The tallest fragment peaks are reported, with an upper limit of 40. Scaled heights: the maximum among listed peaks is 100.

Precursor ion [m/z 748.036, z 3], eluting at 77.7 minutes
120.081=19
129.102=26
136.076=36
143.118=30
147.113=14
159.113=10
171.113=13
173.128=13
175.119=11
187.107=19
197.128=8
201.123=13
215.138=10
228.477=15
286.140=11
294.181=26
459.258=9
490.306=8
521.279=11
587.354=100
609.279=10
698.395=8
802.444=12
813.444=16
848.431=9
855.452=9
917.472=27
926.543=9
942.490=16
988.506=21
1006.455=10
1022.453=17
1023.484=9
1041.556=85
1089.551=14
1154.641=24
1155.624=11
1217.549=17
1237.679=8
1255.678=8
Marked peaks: 136.076 immonium Y, 129.102 y1-H2O+, 120.081 immonium F, 1022.453 y10+, 147.113 y1+, 201.123 b2+, 173.128 a2+, 848.431 b7+
Assignment: TVSFHLYISTAPCGDGALFDK
Assignment confidence: low, 60%
Runners-up: anything else (low, 40%)
Apparently also in the isolation window: VSLERLDLDLTADSQPPVFK (3+), giving 187.107 b2+, 294.181 y2+, 490.306 y4+, 587.354 y5+, 802.444 y7+, 813.444 b7+, 917.472 y8+, 988.506 y9+, 1041.556 b9+, 1089.551 y10+, 1154.641 b10+

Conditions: organism=Homo sapiens. Sample details: strain: HEK-293T; material: nuclear extract; extract: mNeonGreen-Trap immunoprecipitation. Digest: trypsin. Acquired on Orbitrap Exploris 480 with HCD.